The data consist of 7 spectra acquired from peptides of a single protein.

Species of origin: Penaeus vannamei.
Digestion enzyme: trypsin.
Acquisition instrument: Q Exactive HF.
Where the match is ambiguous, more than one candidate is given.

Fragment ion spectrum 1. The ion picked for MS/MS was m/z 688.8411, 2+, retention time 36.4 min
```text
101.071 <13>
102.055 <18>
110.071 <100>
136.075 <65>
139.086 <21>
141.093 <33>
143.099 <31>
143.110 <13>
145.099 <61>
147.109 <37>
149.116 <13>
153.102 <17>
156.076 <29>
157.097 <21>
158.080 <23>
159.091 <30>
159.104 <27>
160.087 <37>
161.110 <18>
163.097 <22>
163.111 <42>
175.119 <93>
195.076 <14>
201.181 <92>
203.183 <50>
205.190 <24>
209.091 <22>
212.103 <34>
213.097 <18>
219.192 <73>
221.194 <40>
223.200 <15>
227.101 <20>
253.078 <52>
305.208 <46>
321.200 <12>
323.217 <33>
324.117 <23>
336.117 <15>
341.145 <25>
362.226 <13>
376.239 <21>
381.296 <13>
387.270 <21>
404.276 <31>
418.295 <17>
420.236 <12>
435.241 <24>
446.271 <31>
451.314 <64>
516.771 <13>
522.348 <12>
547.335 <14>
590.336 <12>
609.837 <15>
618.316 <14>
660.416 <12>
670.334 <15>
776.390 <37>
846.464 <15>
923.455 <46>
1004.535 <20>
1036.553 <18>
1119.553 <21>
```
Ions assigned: y1+ +R (175.119), y4+ +ATV (446.271), y6+ +GD (618.316), y8+ +SA (776.390), y9+ +F (923.455), b2+ +NP (212.103), b3+ +E (341.145), b2-NH3+ (195.076), b3-NH3+ (324.117), imm E (102.055)
Peptide matches: {"NPELFSAGDATVR": "confident, 99%"}

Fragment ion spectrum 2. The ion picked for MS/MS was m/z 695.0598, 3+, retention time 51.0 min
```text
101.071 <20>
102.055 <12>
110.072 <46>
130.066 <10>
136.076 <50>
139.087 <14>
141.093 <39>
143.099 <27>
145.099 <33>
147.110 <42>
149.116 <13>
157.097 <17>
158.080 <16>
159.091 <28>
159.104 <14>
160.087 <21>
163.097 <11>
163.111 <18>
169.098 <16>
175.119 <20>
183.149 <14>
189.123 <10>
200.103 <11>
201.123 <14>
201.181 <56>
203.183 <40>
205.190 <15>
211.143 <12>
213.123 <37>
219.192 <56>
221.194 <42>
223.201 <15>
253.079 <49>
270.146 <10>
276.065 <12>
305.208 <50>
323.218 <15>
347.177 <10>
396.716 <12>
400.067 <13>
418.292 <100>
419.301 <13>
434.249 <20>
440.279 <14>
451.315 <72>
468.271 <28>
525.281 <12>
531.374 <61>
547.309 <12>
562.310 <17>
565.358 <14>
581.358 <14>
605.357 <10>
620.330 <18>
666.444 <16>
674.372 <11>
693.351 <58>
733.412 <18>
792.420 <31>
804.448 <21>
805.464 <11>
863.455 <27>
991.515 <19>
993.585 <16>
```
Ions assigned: y2+ +GL (189.123), y7+ (993.585), b1+ +(+304.21)-I (418.292), b3+ +C(+57.02)D (693.351), b4+ +V (792.420), b5+ +A (863.455), b6+ +Q (991.515), imm Q (101.071)
Peptide matches: {"(+304.21)-IC(+57.02)DVAQVGK(+304.21)DSIGL": "confident, 99%"}

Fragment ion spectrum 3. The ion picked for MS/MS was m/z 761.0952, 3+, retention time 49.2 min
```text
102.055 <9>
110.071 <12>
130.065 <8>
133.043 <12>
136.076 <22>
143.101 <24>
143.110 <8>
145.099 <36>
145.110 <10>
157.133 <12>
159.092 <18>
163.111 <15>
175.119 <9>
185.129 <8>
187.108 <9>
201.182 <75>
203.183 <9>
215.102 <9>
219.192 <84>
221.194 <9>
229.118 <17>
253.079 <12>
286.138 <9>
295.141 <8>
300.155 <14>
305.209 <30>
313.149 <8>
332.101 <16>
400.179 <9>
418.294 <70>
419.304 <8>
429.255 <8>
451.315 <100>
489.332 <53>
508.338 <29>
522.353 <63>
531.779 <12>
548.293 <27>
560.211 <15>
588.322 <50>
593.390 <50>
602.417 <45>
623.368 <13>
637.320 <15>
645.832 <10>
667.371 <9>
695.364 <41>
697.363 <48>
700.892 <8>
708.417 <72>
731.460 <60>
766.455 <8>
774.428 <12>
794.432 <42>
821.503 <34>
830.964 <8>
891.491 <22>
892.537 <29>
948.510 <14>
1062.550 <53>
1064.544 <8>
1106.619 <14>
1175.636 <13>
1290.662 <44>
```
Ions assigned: y1+ +K(+304.21) (451.315), y2+ +A (522.353), y3+ +A (593.390), y4+ +D (708.417), y5+ +L (821.503), y6+ +A (892.537), b1+ +(+304.21)-L (418.294), b2+ +A (489.332), b3+ +L (602.417), b4+ +E (731.460), b5+ +C(+57.02) (891.491), b6+ +G (948.510), b7+ +N (1062.550), b8+ +I (1175.636), b9+ +D (1290.662), AL-CO internal (157.133), AL internal (185.129), DV-CO internal (187.108), DV internal (215.102), ID internal (229.118), DVA internal (286.138), ALD internal (300.155), C(+57.02)GN internal (332.101), GNID internal (400.179), imm E (102.055), imm C(cam) (133.043), whole tag (305.209)
Peptide matches: {"(+304.21)-LALEC(+57.02)GNIDVALDAAK(+304.21)": "confident, 99%"}

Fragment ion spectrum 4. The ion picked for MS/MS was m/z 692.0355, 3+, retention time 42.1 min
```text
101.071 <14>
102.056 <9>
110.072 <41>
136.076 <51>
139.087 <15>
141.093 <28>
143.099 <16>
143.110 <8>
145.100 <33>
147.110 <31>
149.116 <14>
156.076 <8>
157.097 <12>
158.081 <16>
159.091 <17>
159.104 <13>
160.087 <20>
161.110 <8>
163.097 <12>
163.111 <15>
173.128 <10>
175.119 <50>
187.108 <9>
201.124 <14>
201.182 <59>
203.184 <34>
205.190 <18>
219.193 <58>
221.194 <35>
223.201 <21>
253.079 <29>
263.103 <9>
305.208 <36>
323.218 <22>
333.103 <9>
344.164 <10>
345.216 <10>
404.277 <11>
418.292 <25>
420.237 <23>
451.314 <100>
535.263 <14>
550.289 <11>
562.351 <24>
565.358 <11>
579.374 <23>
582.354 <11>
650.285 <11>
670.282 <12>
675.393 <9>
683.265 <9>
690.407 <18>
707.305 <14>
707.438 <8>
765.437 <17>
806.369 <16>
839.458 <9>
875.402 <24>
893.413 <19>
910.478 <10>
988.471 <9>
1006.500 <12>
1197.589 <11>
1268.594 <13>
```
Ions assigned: y1+ +K(+304.21) (451.314), y2+ +Q (579.374), y3+ +Q (707.438), b1+ +(+304.21)-D (420.237), b2+ +N(+0.98) (535.263), b3+ +D (650.285), b4+ +G (707.305), b5+ +V (806.369), b6+ +S (893.413), b7+ +L (1006.500), b9+ +FD (1268.594), y2-NH3+ (562.351), y3-NH3+ (690.407), y9-H2O++ (675.393), b6-H2O+ (875.402), b7-H2O+ (988.471), imm Q (101.071), whole tag (305.208)
Peptide matches: {"(+304.21)-DN(+0.98)DGVSLFDVQQK(+304.21)": "confident, 99%"}

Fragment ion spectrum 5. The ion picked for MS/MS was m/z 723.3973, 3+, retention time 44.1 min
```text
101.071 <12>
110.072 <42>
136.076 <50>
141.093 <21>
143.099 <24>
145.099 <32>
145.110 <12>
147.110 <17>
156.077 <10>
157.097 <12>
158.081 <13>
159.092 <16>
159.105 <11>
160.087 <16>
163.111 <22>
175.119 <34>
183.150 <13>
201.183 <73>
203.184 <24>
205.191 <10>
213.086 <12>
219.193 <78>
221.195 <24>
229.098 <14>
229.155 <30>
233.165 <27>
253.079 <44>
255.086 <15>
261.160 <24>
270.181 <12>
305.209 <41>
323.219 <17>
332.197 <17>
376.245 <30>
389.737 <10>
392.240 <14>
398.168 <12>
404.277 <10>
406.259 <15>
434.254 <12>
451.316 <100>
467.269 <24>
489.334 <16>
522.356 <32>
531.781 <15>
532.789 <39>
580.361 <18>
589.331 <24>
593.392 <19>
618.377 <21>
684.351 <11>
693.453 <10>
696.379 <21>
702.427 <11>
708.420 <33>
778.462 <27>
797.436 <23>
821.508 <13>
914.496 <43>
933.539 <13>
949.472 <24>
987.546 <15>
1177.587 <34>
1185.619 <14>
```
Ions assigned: y1+ +K(+304.21) (451.316), y2+ +A (522.356), y3+ +A (593.392), y4+ +D (708.420), y5+ +L (821.508), b2+ +(+304.21)-AL (489.334), b3+ +E (618.377), b6+ +C(+57.02)GN (949.472), b8+ +ID (1177.587)
Peptide matches: {"(+304.21)-ALEC(+57.02)GNIDVALDAAK(+304.21)": "confident, 99%"}

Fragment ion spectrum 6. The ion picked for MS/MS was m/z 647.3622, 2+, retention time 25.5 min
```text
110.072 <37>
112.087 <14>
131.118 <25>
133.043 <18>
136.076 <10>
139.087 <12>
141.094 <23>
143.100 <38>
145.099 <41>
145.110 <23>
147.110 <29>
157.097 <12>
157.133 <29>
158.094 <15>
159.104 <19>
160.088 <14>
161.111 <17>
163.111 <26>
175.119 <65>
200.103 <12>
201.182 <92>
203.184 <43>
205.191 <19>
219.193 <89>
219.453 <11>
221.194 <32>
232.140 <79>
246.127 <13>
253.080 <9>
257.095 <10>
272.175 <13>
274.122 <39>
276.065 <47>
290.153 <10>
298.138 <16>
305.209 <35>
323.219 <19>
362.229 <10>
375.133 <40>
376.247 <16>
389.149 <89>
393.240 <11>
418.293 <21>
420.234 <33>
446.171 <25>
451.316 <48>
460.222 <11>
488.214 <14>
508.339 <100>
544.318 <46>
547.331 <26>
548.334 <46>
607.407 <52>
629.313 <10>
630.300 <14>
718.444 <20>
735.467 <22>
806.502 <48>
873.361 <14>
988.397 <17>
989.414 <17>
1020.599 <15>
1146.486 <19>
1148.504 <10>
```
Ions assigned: y1+ +K(+304.21) (451.316), y2+ +G (508.339), y3+ +V (607.407), y4+ +Q (735.467), y5+ +A (806.502), y7+ +DV (1020.599), b2+ +IC(+57.02) (274.122), b3+ +D (389.149), b4+ +V (488.214), y4-NH3+ (718.444), a2+ (246.127), a4+ (460.222), C(+57.02)DV internal (375.133), C(+57.02)DVA internal (446.171), imm C(cam) (133.043)
Peptide matches: {"IC(+57.02)DVAQVGK(+304.21)": "confident, 99%"}

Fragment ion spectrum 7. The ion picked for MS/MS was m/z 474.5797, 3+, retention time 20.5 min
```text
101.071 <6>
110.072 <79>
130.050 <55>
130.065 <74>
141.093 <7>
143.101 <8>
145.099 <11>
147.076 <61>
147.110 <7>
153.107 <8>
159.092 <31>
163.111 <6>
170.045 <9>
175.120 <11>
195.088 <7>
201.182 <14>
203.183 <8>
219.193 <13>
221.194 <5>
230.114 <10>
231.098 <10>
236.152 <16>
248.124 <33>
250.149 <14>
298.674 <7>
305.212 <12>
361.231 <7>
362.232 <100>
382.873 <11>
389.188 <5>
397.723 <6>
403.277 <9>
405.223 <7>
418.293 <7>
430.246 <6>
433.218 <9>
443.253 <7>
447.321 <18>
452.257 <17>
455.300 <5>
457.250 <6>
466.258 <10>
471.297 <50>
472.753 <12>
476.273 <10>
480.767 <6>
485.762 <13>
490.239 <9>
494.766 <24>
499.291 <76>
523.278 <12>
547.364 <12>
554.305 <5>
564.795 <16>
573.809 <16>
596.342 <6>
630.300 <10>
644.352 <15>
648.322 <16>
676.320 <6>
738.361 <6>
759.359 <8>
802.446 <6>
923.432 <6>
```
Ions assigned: y1+ +Q (147.076), y2+ +T (248.124), y8+ (923.432), b1+ +(+304.21)-G (362.232), b2+ +H (499.291), b2++ (250.149), b3+ +P (596.342), b3++ (298.674), b5++ +PT (397.723), b6++ +H (466.258), b7++ +G (494.766), y1-NH3+ (130.050), y2-H2O+ (230.114), y2-NH3+ (231.098), b6-H2O++ (457.250), b7-H2O++ (485.762), a2+ (471.297), HG internal (195.088), HPPT internal (433.218), PPTHG internal (490.239), PPTHGW internal (676.320), imm Q (101.071), imm H (110.072), imm W (159.092), whole tag (305.212)
Peptide matches: {"(+304.21)-GHPPTHGWTQ": "confident, 99%"}

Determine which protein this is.
Coatomer subunit alpha (C7M84_017565, A0A3R7NR42).

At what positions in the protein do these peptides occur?
NPELFSAGDATVR (431-443), DNDGVSLFDVQQK (713-725), LALECGNIDVALDAAK (896-911), ALECGNIDVALDAAK (897-911), GHPPTHGWTQ (1111-1120), ICDVAQVGK (1401-1409), ICDVAQVGKDSIGL (1401-1414).

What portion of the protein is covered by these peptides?
They account for 66 of the protein's 1422 residues (5%).